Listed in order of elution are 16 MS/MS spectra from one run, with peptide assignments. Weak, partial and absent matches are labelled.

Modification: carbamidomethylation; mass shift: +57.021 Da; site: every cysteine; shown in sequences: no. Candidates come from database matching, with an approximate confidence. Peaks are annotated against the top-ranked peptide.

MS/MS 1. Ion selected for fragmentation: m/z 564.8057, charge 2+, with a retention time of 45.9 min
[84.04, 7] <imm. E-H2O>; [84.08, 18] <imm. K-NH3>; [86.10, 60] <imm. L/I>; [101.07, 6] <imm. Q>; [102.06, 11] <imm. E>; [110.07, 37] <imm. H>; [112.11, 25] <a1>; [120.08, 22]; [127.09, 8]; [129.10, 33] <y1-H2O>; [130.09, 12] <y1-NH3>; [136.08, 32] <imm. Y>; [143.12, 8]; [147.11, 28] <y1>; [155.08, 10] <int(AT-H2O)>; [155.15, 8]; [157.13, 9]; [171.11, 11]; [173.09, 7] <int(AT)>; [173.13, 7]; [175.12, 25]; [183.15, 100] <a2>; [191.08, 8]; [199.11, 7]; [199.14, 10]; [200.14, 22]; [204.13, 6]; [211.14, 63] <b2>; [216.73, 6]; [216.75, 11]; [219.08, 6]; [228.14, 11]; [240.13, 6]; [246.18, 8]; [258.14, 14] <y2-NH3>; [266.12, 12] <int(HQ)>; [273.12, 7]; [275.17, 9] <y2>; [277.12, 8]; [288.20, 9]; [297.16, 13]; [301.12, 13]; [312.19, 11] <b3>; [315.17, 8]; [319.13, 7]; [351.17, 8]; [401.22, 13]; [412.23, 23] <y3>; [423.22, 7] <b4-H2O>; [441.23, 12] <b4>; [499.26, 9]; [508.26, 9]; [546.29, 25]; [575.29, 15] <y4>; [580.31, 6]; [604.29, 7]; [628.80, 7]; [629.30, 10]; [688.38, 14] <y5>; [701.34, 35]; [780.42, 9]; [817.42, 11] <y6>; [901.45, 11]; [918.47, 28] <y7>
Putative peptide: [Delta:H(2)C(2)]-LATELYHQK
Est. probability: 80%
Neutral mass: 1127.597 Da

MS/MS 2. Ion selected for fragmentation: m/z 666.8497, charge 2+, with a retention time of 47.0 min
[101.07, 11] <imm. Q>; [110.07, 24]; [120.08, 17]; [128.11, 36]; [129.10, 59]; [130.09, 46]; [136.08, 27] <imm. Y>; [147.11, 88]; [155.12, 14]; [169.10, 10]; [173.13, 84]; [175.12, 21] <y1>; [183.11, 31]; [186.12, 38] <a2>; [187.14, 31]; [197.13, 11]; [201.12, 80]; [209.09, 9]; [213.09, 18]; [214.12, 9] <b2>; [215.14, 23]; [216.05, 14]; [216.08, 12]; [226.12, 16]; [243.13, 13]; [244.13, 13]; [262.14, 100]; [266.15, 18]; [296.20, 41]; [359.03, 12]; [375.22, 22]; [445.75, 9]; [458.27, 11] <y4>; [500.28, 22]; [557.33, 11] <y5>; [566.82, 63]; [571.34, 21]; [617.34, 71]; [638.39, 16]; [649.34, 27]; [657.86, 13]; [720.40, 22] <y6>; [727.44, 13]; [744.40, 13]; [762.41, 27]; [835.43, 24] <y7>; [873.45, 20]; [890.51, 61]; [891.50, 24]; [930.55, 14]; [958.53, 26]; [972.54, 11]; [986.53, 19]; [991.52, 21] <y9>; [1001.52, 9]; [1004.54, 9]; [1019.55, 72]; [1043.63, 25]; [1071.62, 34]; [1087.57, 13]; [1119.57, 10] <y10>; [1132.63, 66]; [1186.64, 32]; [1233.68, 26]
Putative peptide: NVQGVN[Deamidated]YVSPVR
Est. probability: 85%
Calculated mass: 1331.6834 Da; Backbone bonds with an ion: 7 of 11; From protein: Dipeptidyl peptidase 1 (Ctsc, P97821); Position in protein: 238-249; Neutral mass: 1331.685 Da; Order not fixed by the main ion series: N1-V2, G4-V5, S9-V11

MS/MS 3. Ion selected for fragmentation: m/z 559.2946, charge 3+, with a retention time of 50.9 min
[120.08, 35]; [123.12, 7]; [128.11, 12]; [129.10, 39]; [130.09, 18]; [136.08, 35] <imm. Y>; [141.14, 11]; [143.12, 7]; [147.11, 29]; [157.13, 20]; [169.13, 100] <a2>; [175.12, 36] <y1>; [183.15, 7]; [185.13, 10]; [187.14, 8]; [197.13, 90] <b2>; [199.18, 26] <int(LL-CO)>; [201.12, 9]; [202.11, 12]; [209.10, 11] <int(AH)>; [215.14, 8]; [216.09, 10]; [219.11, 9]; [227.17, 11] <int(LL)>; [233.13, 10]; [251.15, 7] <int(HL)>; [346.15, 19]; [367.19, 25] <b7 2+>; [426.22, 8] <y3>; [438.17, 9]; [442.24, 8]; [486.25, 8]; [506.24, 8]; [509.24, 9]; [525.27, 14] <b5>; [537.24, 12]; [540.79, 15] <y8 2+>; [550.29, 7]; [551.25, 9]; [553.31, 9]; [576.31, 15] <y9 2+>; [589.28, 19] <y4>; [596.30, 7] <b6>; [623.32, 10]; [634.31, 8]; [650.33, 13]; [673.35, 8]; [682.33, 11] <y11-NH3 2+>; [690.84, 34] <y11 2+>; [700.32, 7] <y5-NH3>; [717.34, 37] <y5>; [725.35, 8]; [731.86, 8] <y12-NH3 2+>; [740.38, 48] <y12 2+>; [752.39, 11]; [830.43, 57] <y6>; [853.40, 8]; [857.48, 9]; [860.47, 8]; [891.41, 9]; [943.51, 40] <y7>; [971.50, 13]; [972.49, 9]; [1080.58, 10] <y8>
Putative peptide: [Delta:H(2)C(2)]-VAVNDAHLLQYNHR
Est. probability: 85%
Calculated mass: 1674.8590 Da; Backbone bonds with an ion: 10 of 13; From protein: Galectin-3 (Lgals3, P16110); Position in protein: 225-238; Neutral mass: 1674.862 Da; Order not fixed by the main ion series: V1-A2, N4-D5, N12-H13

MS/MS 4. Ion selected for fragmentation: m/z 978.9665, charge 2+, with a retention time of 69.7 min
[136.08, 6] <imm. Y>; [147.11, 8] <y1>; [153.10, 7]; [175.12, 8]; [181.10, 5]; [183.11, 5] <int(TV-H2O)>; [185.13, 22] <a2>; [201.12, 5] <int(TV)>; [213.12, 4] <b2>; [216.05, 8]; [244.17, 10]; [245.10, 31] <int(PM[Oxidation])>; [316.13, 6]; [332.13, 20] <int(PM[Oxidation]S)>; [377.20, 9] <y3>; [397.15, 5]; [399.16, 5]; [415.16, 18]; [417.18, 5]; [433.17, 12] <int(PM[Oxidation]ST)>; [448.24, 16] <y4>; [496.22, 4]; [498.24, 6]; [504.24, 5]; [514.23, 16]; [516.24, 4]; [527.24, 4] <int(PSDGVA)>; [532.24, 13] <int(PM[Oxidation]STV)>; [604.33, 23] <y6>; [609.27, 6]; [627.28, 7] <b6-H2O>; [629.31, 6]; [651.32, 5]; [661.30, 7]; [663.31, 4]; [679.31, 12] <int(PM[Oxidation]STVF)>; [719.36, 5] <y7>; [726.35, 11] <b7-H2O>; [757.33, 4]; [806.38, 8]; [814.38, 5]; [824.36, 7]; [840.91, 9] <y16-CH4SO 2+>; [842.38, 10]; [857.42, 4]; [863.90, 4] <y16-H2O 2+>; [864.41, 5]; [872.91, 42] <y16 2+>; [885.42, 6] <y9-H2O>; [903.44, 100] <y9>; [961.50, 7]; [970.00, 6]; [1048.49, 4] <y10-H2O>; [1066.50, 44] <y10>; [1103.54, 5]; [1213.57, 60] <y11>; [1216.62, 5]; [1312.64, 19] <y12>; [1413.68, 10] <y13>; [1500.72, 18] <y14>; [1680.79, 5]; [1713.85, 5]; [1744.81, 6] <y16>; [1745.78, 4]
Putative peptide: [Delta:H(2)C(2)]-SVPM[Oxidation]STVFYPSDGVATEK
Est. probability: 70%
Neutral mass: 1955.918 Da

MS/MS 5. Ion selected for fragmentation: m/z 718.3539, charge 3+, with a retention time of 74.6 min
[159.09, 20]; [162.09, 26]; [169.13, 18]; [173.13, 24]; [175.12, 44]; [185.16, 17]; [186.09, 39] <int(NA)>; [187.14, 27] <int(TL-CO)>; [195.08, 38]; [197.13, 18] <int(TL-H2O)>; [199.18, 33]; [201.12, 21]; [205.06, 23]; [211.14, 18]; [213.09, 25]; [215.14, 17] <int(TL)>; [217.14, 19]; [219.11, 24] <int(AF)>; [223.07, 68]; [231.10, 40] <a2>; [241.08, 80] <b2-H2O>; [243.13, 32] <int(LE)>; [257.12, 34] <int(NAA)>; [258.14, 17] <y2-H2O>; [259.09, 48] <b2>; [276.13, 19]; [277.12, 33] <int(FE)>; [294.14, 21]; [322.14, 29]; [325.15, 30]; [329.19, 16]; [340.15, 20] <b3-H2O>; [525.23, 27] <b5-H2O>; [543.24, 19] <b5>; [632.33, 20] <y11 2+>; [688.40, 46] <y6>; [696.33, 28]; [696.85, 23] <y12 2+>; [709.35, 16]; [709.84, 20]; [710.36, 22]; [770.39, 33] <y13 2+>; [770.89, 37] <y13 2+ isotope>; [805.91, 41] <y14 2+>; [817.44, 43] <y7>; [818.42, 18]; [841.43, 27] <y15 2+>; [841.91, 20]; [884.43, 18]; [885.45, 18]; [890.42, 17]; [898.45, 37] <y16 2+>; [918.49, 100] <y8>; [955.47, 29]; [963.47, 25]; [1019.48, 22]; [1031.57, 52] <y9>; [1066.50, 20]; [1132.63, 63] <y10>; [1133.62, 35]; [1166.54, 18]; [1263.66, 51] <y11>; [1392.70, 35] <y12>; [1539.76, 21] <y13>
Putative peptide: [Acetyl]-ESVNAAFEMTLTEGNKLEK
Est. probability: 80%
Neutral mass: 2152.040 Da

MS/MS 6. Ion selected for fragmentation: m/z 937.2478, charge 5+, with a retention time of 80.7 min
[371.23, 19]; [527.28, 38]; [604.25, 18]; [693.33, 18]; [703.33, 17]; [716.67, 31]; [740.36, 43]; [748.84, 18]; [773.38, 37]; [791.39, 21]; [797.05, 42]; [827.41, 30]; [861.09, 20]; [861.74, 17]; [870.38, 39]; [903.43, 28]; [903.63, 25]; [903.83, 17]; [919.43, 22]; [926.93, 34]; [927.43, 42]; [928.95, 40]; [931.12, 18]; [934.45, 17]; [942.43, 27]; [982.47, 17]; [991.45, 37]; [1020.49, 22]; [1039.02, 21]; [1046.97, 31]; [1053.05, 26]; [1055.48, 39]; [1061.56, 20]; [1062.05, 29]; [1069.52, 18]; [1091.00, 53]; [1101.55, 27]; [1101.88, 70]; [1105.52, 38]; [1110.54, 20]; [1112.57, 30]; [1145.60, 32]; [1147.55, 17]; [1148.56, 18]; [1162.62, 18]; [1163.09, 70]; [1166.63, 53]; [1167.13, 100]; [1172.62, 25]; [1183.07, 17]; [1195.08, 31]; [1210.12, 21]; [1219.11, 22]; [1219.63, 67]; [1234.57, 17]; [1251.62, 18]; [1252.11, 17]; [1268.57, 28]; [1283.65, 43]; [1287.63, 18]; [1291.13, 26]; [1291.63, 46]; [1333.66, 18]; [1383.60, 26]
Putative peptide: unidentified
Neutral mass: 4681.203 Da

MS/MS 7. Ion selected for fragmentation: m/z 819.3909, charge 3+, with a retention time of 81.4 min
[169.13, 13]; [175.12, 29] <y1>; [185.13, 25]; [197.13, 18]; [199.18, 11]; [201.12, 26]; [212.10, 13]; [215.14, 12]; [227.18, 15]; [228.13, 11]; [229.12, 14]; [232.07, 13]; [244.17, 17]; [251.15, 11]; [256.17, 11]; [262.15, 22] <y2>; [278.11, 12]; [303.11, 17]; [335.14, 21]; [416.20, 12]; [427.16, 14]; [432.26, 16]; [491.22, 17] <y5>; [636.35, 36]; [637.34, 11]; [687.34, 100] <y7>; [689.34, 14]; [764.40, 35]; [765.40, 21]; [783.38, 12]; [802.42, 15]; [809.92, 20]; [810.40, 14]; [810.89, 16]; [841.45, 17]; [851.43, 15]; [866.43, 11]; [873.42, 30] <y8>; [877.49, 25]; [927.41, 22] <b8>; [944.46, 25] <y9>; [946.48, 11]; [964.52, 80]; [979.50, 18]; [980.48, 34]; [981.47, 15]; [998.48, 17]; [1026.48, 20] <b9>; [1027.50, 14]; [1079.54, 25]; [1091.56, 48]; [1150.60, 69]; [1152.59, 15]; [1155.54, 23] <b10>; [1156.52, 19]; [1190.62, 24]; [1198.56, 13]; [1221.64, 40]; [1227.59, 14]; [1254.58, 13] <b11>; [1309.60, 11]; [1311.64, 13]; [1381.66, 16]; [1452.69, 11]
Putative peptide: GLEDHEFVVEVQEAWPVGGDSR at M+1
Est. probability: 90%
Calculated mass: 2454.1452 Da; Backbone bonds with an ion: 10 of 21; From protein: Growth factor receptor-bound protein 7 (Grb7, Q03160); Position in protein: 156-177; Neutral mass: 2455.151 Da (M+1 peak); Order not fixed by the main ion series: G1-V8, Q12-E13, P16-V17, G18-D20

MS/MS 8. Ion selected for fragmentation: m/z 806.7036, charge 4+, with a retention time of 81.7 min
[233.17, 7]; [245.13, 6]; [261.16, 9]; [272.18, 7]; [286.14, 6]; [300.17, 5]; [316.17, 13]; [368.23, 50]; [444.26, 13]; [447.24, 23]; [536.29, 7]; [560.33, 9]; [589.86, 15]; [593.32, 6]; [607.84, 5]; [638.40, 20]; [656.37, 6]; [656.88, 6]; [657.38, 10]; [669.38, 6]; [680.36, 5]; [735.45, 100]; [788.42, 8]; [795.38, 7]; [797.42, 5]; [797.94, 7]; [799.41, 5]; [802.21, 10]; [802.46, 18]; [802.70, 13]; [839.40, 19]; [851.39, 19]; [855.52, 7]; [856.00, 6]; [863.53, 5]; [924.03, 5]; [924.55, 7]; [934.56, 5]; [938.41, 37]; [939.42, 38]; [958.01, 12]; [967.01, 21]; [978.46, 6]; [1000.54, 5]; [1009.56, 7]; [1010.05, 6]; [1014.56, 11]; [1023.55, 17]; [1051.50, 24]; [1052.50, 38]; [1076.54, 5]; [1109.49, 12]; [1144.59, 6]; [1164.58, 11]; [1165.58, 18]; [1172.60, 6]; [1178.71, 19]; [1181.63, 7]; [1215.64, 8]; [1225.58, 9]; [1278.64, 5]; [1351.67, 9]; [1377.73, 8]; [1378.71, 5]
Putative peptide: unknown
Neutral mass: 3222.785 Da

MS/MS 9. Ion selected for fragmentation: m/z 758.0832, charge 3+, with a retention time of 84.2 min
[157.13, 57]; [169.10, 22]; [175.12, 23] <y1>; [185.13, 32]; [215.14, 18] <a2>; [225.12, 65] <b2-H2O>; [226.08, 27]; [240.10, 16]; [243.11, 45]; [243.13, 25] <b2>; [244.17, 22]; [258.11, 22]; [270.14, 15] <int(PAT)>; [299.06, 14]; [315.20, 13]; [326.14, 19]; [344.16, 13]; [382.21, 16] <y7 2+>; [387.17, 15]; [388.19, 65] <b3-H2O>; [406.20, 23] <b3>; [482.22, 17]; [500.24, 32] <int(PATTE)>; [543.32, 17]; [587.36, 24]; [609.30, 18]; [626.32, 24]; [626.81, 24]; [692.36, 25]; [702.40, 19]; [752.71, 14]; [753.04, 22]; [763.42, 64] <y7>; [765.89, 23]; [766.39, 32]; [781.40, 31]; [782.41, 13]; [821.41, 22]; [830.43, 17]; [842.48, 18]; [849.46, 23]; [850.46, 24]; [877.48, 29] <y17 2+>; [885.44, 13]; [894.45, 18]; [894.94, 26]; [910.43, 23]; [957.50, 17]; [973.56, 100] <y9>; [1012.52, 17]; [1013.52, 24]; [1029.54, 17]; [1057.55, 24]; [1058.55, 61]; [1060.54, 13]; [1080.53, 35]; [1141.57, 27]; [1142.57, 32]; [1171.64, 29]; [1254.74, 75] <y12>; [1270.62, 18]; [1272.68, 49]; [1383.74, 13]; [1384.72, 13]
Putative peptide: [Acetyl]-LSYLPATTEPALPIPGHSLPR
Est. probability: 35%
Neutral mass: 2271.228 Da

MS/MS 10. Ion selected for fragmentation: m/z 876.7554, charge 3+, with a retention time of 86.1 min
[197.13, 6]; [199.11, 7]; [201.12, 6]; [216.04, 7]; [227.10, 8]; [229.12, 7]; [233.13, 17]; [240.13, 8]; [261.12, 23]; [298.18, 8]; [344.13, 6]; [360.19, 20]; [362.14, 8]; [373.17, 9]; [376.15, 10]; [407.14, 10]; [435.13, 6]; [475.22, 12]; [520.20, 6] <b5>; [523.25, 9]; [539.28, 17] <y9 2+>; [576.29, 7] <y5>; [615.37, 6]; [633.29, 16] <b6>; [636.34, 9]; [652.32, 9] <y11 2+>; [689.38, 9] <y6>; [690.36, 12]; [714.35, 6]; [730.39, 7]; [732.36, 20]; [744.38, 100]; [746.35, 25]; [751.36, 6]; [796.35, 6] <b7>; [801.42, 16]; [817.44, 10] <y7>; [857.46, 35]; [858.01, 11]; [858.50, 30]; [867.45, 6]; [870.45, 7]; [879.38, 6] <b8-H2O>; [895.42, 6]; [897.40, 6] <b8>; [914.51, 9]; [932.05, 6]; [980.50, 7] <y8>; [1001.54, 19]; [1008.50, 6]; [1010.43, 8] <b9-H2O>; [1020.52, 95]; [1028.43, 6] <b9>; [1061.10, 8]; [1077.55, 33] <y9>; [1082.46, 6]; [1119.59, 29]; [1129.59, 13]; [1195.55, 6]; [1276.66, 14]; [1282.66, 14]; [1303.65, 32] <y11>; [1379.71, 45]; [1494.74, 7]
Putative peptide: PSDYGIYTMPVTPEPYQLCAVAR
Est. probability: 99%
Calculated mass: 2627.2400 Da; Backbone bonds with an ion: 11 of 22; From protein: Cytochrome P450 2D26 (Cyp2d26, Q8CIM7); Position in protein: 478-500; Neutral mass: 2627.244 Da; Order not fixed by the main ion series: P1-G5, P10-T12, P13-E14, C19-R23

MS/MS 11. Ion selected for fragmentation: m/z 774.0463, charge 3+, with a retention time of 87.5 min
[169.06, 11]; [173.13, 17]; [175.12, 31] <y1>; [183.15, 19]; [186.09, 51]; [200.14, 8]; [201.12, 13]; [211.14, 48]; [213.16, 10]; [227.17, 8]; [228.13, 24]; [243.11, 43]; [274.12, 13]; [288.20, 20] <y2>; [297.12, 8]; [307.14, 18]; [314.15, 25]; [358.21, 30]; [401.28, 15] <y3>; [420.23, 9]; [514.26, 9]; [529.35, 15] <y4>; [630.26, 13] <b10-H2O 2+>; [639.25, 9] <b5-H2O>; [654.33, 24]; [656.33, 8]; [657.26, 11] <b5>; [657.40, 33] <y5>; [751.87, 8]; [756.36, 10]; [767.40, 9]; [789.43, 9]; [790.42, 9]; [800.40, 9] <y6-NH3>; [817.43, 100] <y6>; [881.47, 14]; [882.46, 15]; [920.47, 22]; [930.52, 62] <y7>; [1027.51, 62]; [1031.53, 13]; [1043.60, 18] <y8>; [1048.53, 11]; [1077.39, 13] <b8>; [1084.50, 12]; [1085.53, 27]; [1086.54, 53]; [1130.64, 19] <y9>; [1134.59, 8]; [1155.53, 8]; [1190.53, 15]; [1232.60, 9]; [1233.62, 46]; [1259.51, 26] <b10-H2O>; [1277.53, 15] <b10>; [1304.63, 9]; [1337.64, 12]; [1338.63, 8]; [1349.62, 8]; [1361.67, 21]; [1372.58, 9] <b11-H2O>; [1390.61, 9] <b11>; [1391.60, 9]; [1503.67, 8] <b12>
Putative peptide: [Acetyl]-ENFSHPYCLSLLCQQILR
Est. probability: 50%
Neutral mass: 2319.117 Da

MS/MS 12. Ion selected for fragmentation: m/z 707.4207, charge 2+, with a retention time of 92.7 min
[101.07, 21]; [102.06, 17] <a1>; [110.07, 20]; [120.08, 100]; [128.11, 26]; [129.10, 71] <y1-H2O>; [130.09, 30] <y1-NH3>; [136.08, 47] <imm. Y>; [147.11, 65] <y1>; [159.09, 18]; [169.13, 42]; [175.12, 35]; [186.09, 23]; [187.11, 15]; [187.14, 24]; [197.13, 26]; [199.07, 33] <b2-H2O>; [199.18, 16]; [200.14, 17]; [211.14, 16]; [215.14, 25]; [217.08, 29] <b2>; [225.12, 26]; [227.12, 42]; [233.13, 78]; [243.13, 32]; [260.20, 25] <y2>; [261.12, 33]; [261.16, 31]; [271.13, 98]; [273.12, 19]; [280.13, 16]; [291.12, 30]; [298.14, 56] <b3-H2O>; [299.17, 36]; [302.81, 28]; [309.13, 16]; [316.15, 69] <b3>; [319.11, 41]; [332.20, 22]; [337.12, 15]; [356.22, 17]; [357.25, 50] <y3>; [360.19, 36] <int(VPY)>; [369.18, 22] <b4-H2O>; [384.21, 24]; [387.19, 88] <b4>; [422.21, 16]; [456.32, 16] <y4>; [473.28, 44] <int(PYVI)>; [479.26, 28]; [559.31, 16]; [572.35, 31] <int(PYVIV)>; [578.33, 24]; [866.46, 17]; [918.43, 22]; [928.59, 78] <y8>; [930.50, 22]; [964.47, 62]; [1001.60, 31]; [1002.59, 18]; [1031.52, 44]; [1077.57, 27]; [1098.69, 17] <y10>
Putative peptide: [Acetyl]-SSVAVPYVIVPLK
Est. probability: 85%
Calculated mass: 1412.8279 Da; Backbone bonds with an ion: 8 of 12; Neutral mass: 1412.827 Da; Order not fixed by the main ion series: S1-S2, P6-I9

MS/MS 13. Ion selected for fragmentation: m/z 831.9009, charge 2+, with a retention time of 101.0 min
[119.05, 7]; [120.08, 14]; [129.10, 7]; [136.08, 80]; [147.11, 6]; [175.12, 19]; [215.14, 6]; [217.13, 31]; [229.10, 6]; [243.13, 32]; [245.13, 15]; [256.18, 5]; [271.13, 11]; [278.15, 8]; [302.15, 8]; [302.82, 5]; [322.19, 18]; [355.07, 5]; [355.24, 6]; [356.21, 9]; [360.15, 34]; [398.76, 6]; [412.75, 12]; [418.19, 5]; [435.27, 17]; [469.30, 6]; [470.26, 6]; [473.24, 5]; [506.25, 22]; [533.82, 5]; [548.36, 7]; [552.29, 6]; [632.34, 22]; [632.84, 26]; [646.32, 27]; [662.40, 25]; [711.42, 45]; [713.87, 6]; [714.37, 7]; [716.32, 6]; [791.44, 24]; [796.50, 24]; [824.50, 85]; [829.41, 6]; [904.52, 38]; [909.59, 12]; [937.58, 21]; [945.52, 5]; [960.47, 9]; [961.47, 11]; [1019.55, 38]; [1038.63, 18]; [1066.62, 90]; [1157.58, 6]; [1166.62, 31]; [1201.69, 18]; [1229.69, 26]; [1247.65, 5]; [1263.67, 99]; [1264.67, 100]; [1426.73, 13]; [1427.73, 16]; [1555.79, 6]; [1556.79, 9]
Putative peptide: unidentified
Neutral mass: 1661.787 Da

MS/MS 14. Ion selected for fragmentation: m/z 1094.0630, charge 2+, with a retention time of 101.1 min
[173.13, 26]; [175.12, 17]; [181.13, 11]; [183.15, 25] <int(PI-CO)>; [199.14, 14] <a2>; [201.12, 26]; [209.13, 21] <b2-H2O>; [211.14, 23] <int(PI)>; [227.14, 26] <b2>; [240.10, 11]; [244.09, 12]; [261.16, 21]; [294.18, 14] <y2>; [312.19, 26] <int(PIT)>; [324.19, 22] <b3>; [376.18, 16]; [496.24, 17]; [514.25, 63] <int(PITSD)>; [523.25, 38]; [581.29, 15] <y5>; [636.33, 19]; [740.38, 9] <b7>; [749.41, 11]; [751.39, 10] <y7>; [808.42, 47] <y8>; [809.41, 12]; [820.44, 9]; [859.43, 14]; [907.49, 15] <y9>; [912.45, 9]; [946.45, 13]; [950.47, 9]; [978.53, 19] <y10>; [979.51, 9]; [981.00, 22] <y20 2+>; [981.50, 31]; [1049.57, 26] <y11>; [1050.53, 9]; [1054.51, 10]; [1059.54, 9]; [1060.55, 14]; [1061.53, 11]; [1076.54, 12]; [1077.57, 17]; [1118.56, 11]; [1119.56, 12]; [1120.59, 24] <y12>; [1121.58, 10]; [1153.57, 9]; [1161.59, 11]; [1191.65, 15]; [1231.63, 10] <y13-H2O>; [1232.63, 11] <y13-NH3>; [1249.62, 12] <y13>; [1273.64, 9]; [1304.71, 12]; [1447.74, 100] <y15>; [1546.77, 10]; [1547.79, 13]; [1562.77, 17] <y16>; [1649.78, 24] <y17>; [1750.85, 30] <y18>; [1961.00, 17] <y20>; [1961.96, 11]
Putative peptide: [Acetyl]-LAPITSDPTEAAAVGAVEASFK
Est. probability: 85%
Calculated mass: 2186.1107 Da; Backbone bonds with an ion: 15 of 21; From protein: Pyruvate kinase PKM (Pkm, P52480); Position in protein: 401-422; Neutral mass: 2186.111 Da; Order not fixed by the main ion series: L1-A2, P8-T9, A16-V17, E18-S20, F21-K22

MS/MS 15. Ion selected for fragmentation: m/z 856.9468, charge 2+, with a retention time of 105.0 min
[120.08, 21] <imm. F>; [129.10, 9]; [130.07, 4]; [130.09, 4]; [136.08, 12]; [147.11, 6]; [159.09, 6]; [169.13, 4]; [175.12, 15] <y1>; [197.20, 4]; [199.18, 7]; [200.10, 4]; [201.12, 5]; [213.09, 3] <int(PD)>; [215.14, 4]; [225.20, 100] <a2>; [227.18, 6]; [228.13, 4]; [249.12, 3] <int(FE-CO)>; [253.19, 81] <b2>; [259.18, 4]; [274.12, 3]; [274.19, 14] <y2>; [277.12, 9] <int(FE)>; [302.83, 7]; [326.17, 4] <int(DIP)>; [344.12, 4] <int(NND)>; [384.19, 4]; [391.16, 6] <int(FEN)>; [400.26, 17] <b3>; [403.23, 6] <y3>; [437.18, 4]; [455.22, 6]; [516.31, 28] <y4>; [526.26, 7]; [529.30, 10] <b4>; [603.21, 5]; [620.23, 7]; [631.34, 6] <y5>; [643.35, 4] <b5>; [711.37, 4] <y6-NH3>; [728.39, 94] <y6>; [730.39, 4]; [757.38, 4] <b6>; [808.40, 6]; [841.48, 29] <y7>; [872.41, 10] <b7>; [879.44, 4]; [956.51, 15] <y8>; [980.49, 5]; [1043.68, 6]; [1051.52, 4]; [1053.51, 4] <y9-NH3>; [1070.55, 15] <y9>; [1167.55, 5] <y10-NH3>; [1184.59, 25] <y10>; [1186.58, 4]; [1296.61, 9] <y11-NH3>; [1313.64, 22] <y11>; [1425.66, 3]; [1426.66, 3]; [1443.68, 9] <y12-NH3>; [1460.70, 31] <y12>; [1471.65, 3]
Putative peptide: [Delta:H(2)C(2)]-LLFENNDIPDLEVR
Est. probability: 85%
Calculated mass: 1711.8781 Da; Backbone bonds with an ion: 12 of 13; From protein: Antiviral innate immune response effector IFIT1 (Ifit1, Q64282); Position in protein: 25-38; Neutral mass: 1711.879 Da; Order not fixed by the main ion series: L1-L2

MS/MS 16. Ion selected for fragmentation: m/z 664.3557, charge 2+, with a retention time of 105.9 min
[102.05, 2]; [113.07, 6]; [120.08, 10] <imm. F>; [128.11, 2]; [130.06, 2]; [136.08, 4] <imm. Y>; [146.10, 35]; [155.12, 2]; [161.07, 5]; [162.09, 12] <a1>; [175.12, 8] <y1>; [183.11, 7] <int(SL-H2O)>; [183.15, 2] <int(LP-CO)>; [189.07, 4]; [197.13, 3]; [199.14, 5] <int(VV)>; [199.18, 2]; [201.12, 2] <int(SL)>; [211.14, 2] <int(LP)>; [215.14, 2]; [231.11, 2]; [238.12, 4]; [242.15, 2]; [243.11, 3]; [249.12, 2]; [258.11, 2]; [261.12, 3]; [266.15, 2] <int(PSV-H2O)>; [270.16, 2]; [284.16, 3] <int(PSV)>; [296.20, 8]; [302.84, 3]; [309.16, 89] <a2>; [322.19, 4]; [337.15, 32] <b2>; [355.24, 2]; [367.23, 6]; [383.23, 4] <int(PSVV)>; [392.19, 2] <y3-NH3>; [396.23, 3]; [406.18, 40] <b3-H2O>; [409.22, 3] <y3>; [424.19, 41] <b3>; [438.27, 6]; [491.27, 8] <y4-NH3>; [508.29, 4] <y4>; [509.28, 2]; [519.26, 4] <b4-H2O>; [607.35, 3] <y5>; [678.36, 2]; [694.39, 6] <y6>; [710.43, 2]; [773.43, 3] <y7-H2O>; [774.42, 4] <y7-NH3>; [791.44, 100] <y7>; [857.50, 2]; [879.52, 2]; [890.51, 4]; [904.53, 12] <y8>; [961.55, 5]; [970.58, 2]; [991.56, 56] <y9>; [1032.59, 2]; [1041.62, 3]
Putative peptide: [Delta:H(2)C(2)]-YFSLPSVVFSR
Est. probability: 90%
Calculated mass: 1326.6972 Da; Backbone bonds with an ion: 8 of 10; From protein: UDP-glucuronosyltransferase 1A7 (Ugt1a7, Q6ZQM8); Position in protein: 161-171; Neutral mass: 1326.697 Da; Order not fixed by the main ion series: Y1-F2, F9-S10

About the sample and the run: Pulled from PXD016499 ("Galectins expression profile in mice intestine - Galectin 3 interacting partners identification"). Sample species: Mus musculus. Sample conditions: strain: C57BL/6; material: jejunum enterocytes. Peptides were produced with trypsin as the protease. Fragmentation | HCD.